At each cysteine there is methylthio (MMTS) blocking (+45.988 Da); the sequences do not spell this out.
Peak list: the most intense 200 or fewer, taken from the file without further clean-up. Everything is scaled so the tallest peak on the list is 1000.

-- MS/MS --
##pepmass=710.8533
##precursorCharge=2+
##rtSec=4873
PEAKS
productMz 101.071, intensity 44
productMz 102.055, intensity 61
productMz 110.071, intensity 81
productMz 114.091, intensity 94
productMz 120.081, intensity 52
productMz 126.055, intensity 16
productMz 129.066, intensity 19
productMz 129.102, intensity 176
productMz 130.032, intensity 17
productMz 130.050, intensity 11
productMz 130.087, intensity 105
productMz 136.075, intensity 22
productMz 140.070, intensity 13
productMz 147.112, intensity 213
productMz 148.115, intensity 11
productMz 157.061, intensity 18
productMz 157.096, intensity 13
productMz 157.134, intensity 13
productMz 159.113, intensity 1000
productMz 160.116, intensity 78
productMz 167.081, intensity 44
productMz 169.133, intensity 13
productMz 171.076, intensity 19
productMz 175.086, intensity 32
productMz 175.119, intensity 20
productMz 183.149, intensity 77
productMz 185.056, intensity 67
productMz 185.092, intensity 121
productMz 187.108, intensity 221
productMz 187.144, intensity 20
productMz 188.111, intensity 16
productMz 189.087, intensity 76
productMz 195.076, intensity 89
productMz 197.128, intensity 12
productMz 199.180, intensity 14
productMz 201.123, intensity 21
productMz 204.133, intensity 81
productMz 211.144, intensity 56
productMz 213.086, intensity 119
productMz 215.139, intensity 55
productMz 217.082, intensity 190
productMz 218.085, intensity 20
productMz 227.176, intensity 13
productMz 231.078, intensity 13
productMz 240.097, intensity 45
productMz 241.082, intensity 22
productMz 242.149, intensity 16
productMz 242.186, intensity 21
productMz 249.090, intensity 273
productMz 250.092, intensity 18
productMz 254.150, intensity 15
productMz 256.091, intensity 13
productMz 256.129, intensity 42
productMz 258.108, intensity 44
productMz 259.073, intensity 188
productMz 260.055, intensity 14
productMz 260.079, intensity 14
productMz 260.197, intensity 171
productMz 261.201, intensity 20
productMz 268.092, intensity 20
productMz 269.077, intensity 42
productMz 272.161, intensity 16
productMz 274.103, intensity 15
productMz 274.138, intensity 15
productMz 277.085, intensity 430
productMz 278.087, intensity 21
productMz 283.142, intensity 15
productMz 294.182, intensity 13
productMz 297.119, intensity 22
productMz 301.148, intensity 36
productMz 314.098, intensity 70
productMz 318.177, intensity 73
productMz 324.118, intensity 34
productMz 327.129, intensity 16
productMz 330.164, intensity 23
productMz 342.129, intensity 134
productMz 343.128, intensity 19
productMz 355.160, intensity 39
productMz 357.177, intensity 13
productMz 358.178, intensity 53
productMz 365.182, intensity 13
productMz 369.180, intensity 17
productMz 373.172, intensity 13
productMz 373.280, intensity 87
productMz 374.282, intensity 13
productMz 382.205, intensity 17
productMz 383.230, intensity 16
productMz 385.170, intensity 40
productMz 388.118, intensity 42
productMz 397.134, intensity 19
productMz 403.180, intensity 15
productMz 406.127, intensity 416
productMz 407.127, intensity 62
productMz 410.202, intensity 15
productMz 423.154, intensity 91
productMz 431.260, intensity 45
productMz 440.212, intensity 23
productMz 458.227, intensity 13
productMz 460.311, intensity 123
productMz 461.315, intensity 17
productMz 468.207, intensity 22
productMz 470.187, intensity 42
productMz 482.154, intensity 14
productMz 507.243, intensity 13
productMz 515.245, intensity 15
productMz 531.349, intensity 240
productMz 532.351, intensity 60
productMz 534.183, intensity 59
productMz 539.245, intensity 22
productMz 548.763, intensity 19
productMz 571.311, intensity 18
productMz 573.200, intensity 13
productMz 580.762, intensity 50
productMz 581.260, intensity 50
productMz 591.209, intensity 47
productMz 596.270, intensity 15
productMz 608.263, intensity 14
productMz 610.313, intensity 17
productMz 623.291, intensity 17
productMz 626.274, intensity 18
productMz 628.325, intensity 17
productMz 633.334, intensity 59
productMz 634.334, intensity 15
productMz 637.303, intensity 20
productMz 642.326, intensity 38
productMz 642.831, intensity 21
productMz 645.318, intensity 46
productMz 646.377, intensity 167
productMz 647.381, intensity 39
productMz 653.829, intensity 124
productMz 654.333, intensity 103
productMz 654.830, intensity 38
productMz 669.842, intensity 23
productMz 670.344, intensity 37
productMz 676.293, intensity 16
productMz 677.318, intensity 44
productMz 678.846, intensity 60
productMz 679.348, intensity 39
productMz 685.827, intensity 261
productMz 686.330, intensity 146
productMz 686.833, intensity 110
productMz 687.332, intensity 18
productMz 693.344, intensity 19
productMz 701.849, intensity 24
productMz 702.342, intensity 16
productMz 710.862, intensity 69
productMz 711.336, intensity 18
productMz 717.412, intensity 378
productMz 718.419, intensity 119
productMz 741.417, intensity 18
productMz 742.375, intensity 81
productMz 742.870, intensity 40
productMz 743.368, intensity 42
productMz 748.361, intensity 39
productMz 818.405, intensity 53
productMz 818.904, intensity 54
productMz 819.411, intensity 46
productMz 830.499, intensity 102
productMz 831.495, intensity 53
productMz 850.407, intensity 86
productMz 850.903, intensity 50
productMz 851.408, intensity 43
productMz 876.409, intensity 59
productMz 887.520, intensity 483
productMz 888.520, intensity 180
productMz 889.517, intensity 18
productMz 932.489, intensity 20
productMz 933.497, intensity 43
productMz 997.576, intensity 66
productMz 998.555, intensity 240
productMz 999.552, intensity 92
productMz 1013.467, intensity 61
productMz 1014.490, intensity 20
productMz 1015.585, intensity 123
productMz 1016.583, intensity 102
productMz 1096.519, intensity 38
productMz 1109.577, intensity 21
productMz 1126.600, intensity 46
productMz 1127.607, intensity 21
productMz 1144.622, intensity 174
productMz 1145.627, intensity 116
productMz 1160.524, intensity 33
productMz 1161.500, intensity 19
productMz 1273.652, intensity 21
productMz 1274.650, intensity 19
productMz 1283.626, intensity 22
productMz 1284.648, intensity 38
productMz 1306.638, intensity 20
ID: M[+15.9949]EEQGLADASLLK
Posterior probability: 99%
Calculated monoisotopic mass: 1419.6915 Da | Matched intensity: 50% | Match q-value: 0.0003 | Organism: Homo sapiens
Assigned peaks: 887.520 y9, 277.085 b2, 406.127 b3, 717.412 y7, 249.090 a2, 531.349 y5, 998.555 y10-NH3, 147.112 y1, 259.073 b2-H2O, 888.520 y9 iso1, 129.102 y1-H2O, 1144.622 y11, 260.197 y2, 646.377 y6, 342.129 b3-CH4SO, 1015.585 y10, 460.311 y4, 213.086 b2-CH4SO, 718.419 y7 iso1, 1145.627 y11 iso1, 130.087 y1-NH3, 830.499 y8, 1016.583 y10 iso1, 999.552 y10-NH3 iso1, 373.280 y3, 997.576 y10-H2O, 407.127 b3 iso1, 102.055 Imm-E, 532.351 y5 iso1, 534.183 b4, 831.495 y8 iso1, 591.209 b5, 1126.600 y11-H2O, 240.097 int EQ-H2O, 258.108 int EQ, 101.071 Imm-Q, 388.118 b3-H2O, 470.187 b4-CH4SO, 647.381 y6 iso1, 701.849 precursor-H2O^2, 1127.607 y11-H2O iso1, 201.123 int SL, 1273.652 y12, 278.087 b2 iso1, 242.186 y2-H2O, 261.201 y2 iso1, 1274.650 y12 iso1, 1161.500 b11, 889.517 y9 iso2, 250.092 a2 iso1, 628.325 y12-H2O^2, 461.315 y4 iso1, 272.161 int ASL, 242.149 int GLA, 702.342 precursor-NH3^2, 274.103 int DAS, 254.150 int ASL-H2O, 260.079 b2-H2O iso1, 199.180 int LL-CO, 573.200 b5-H2O, 374.282 y3 iso1, 227.176 int LL, 357.177 int GLAD, 256.091 int DAS-H2O, 148.115 y1 iso1

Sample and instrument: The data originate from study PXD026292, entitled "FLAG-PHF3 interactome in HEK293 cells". Sample from Homo sapiens. Sample conditions: strain: HEK293T; material: cells (anti-FLAG immunoprecipitate); treatment: empty vector control; time: 48 h after transfection; extract: glycine eluate, trypsin digest. The proteins had been digested by trypsin. Acquired on Q Exactive with HCD.